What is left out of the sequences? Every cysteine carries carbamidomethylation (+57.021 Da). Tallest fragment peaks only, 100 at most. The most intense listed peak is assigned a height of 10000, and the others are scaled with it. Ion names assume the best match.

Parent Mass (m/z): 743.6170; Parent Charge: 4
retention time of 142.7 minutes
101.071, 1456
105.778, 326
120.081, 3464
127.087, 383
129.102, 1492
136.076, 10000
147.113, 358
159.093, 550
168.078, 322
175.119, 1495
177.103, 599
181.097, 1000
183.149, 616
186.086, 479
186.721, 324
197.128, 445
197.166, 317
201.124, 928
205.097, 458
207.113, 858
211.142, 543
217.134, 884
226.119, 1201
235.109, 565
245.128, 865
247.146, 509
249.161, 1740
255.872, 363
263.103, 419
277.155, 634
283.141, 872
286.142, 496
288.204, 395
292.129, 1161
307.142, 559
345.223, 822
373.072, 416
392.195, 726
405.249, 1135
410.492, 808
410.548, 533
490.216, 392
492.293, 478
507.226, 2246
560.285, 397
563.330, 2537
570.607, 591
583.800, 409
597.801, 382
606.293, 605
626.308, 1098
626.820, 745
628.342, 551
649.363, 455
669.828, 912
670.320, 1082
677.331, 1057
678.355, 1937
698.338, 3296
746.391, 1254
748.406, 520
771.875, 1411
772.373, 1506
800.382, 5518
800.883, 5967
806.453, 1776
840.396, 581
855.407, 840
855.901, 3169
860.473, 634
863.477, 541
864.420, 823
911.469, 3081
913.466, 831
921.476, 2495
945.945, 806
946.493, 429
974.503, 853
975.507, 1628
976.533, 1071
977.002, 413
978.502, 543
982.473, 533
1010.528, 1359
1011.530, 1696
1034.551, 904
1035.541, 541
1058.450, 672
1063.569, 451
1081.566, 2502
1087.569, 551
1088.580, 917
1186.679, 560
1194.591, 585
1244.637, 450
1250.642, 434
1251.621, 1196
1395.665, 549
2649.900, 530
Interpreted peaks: 136.076: Y immonium; 800.883: y_15 2+ isotope; 800.382: y_15 2+; 120.081: F immonium; 698.338: y_13 2+; 855.901: y_16-NH3 2+; 911.469: b_7; 563.330: y_5; 1081.566: b_9; 921.476: y_8; 507.226: internal PFFD; 678.355: y_6; 806.453: y_7; 249.161: internal LY-CO; 1011.530: b_8 isotope; 772.373: y_14 2+ isotope; 175.119: y_1; 101.071: Q immonium; 771.875: y_14 2+; 1010.528: b_8; 1251.621: y_11; 292.129: internal YQ; 405.249: b_3; 626.308: y_11 2+; 677.331: internal PFFDVA; 669.828: y_12 2+; 1034.551: y_9; 217.134: internal PF-CO; 245.128: internal PF; 207.113: internal AY-CO; 855.407: y_16-H2O 2+; 864.420: y_16 2+; 345.223: y_3; 945.945: y_17 2+; 392.195: internal PFF; 277.155: internal LY; 606.293: internal PFFDV; 177.103: internal GF-CO; 1194.591: y_10; 235.109: internal AY; 1395.665: y_13; 286.142: internal DVA; 186.086: internal QG; 492.293: y_4; 205.097: internal GF; 649.363: b_5; 1063.569: b_9-H2O; 1244.637: b_10; 263.103: internal FD; 288.204: y_2; 597.801: y_10 2+
Match: KLYPFFDVAYQGFGSGCIDKDAFGLR (confidence 0.99)
PTMs: only the fixed ones | Chemical formula: C139H199N33O38S | Calculated mass: 2970.4375 Da | Matched intensity: 72% | Bonds covered: 21 of 25 | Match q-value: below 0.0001 | From protein: Aspartate aminotransferase (DPMN_173417, A0A9D4E5F0) | Precursor neutral mass: 2970.439 Da

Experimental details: Material from Dreissena rostriformis bugensis was analysed. Digestive gland lysed in urea/thiourea/CHAPS buffer, sonicated, reduced, alkylated and trypsin-digested in solution; nano-LC on PepMap C18 (50 cm) with 170 min gradient; Q Exactive HF-X data-dependent acquisition, top 15. Sample details: material: digestive gland. Protease for the digest: trypsin. Instrument of acquisition: Q Exactive HF-X.